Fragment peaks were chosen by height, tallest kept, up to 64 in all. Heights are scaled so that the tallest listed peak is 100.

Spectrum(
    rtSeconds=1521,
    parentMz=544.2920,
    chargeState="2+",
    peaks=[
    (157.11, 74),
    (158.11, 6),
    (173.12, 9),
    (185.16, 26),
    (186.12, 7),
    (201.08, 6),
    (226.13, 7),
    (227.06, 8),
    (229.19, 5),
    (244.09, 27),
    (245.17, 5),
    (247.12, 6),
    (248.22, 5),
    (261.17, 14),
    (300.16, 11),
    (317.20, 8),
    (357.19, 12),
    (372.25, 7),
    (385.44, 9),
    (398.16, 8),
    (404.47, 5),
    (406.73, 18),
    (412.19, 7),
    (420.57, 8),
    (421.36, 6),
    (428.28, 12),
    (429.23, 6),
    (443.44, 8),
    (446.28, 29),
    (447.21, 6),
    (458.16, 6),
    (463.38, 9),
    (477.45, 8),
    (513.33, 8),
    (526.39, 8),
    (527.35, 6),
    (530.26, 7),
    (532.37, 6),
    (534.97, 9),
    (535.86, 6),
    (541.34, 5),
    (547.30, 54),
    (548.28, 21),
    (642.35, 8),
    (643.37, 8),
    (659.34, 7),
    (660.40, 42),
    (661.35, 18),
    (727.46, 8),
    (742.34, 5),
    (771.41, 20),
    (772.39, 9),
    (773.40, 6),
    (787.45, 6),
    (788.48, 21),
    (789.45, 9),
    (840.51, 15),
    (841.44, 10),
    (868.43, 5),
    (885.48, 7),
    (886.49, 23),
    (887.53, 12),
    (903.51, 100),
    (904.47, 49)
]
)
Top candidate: AIDQLTGQNK (prob. 99%)
Chemical formula: C45H78N14O17 | Calculated monoisotopic mass: 1086.5669 Da | Matched intensity: 68% | Backbone bonds with an ion: 6 of 9 | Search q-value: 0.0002 | Measured neutral mass: 1086.569 Da
Labelled peaks: y2 = 261.17 | y4 = 446.28 | y5 = 547.30 | y6 = 660.40 | y7 = 788.48 | y8 = 903.51 | b2 = 185.16 | b3 = 300.16 | b4 = 428.28 | b5 = 541.34 | y2-NH3 = 244.09 | y3-NH3 = 372.25 | y5-NH3 = 530.26 | y6-NH3 = 643.37 | y7-NH3 = 771.41 | y8-H2O = 885.48 | y8-NH3 = 886.49 | a2 = 157.11 | a5 = 513.33 | y4 isotope = 447.21 | y5 isotope = 548.28 | y6 isotope = 661.35 | y7-NH3 isotope = 772.39 | y7 isotope = 789.45 | y8-NH3 isotope = 887.53 | y8 isotope = 904.47

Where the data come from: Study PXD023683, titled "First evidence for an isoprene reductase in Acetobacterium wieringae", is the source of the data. Sample details: organism: enrichment culture (Acetobacterium wieringae and Comamonas sp.); material: cells; medium: H2/bicarbonate minimal medium; treatment: no isoprene; time: 10 days. Proteins were proteolysed with trypsin. Instrument: Orbitrap Fusion Lumos (fragmentation by HCD). Fragment masses are of low resolution, good to about 0.5 m/z.